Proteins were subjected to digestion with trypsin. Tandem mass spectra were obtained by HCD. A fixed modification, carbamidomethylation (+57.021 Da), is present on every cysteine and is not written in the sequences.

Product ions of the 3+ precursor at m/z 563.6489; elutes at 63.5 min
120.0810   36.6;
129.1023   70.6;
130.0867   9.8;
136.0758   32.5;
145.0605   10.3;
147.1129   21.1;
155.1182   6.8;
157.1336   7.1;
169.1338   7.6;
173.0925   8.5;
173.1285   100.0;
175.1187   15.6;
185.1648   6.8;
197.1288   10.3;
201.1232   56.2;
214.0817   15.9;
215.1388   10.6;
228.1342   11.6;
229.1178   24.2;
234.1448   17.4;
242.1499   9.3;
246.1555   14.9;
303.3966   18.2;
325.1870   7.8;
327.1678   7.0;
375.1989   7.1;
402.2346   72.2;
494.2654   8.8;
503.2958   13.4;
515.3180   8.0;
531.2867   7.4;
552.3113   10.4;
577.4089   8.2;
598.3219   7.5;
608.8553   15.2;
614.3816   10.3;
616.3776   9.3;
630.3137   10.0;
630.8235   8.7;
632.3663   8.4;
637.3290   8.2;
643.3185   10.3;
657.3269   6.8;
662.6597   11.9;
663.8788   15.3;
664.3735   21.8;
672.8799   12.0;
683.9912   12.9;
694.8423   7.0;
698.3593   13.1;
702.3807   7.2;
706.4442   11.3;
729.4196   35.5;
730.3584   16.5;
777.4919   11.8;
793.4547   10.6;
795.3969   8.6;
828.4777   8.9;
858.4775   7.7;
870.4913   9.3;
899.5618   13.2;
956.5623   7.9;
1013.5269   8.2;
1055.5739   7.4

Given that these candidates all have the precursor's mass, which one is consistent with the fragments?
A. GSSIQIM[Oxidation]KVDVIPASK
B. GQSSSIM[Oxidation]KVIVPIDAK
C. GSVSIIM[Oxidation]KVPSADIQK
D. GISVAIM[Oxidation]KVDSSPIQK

(A)
Matching b and y ions: 12 for A, 1 for B, 2 for C and 1 for D.

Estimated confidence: 0.99
Ions assigned:
mz,ion
402.2346,y4
129.1023,y1-H2O
729.4196,y7
664.3735,y12-NH3^2
147.1129,y1
234.1448,y2
214.0817,b3-H2O
663.8788,y12-H2O^2
608.8553,y11^2
672.8799,y12^2
552.3113,y10^2
614.3816,y6
145.0605,b2
130.0867,y1-NH3
828.4777,y8
515.3180,y5
956.5623,y9
327.1678,b4-H2O